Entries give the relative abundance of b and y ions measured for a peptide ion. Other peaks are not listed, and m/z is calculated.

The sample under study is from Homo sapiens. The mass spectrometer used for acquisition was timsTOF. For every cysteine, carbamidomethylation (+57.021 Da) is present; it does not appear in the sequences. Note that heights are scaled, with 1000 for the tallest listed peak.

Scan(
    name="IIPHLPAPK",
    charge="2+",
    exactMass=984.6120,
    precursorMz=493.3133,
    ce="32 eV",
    ms2=[(244.166, 422, "y2"), (315.203, 156, "y3"), (412.255, 851, "y4"), (525.340, 789, "y5"), (574.371, 179, "b5"), (662.398, 477, "y6"), (671.424, 143, "b6"), (742.461, 308, "b7"), (759.451, 1000, "y7")]
)

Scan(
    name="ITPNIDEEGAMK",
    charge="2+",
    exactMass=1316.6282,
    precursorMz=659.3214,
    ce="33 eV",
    ms2=[(278.153, 744, "y2"), (406.212, 1000, "y4"), (426.235, 336, "b4"), (535.254, 352, "y5"), (539.319, 496, "b5"), (779.324, 368, "y7"), (892.408, 496, "y8"), (912.431, 336, "b8"), (1006.451, 376, "y9"), (1103.504, 272, "y10")]
)

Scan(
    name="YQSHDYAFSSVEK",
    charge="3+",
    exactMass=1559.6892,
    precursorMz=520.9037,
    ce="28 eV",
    ms2=[(276.155, 325, "y2"), (292.129, 946, "b2"), (375.224, 868, "y3"), (379.161, 367, "b3"), (397.659, 795, "b6++"), (433.177, 632, "b7++"), (462.256, 560, "y4"), (516.220, 404, "b4"), (549.288, 428, "y5"), (591.775, 771, "y10++"), (631.247, 337, "b5"), (635.291, 705, "y11++"), (696.356, 578, "y6"), (699.320, 428, "y12++"), (767.393, 735, "y7"), (794.310, 187, "b6"), (865.348, 1000, "b7"), (930.457, 488, "y8"), (1012.416, 693, "b8"), (1045.484, 349, "y9"), (1182.543, 265, "y10")]
)

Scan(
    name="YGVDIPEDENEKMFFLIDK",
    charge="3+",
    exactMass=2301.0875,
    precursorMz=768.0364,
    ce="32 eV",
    ms2=[(221.092, 595, "b2"), (262.140, 410, "y2"), (320.160, 508, "b3"), (375.224, 364, "y3"), (435.187, 728, "b4"), (521.294, 174, "y8++"), (548.271, 677, "b5"), (635.376, 374, "y5"), (707.358, 497, "y11++"), (774.367, 461, "b7"), (782.445, 379, "y6"), (829.393, 590, "y13++"), (877.919, 1000, "y14++"), (913.485, 297, "y7"), (934.461, 359, "y15++"), (991.974, 559, "y16++"), (1041.509, 451, "y17++"), (1070.019, 344, "y18++"), (1078.498, 338, "b18++")]
)

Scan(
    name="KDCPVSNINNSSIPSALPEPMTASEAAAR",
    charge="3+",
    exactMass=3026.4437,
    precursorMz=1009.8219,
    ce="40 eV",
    ms2=[(404.160, 500, "b3"), (502.745, 320, "y10++"), (571.767, 820, "b10++"), (600.281, 220, "b5"), (615.283, 1000, "b11++"), (615.793, 750, "y12++"), (658.799, 615, "b12++"), (672.335, 430, "y13++"), (776.390, 200, "y8"), (799.896, 580, "y16++"), (842.902, 450, "b16++"), (899.444, 445, "b17++"), (899.954, 665, "y18++"), (1004.483, 300, "y10"), (1012.491, 280, "b19++"), (1142.526, 310, "b10"), (1230.578, 560, "y12"), (1316.590, 155, "b12"), (1343.662, 285, "y13"), (1429.674, 235, "b13"), (1598.784, 200, "y16")]
)

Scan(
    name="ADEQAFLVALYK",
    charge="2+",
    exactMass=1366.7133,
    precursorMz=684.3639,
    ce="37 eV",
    ms2=[(310.176, 443, "y2"), (316.114, 830, "b3"), (494.297, 989, "y4"), (515.210, 807, "b5"), (706.450, 557, "y6"), (775.362, 830, "b7"), (853.518, 1000, "y7"), (924.555, 682, "y8"), (945.468, 625, "b9"), (1052.614, 511, "y9")]
)